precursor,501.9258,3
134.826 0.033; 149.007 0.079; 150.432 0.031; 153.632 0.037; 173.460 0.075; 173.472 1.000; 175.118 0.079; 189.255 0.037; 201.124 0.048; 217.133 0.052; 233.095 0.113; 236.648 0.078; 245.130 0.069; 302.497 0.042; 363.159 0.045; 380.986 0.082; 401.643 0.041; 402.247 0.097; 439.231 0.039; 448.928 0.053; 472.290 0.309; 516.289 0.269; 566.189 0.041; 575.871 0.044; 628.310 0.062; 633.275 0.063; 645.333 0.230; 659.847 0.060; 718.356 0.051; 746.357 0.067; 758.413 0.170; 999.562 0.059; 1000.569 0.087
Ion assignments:
m/z 175.118: y1
m/z 233.095: a2
m/z 402.247: y4
m/z 516.289: y5
m/z 628.310: y6-NH3
m/z 633.275: b6
m/z 645.333: y6
m/z 746.357: b7
m/z 758.413: y7
m/z 999.562: y10
Candidate: VC(cm)PFAGILENGAVR
Estimated probability: 99%
Mass error: +0.3 ppm | Share of listed intensity explained: 33% | Bond coverage: 7 of 13 | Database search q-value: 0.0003 | Protein's organism: Sus scrofa

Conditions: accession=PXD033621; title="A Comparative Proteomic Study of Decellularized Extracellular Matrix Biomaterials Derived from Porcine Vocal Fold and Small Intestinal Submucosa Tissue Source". Source species: Sus scrofa. The sample: material: vocal fold; treatment: native (not decellularized). The peptides come from proteins digested with trypsin. Which instrument? Orbitrap Fusion.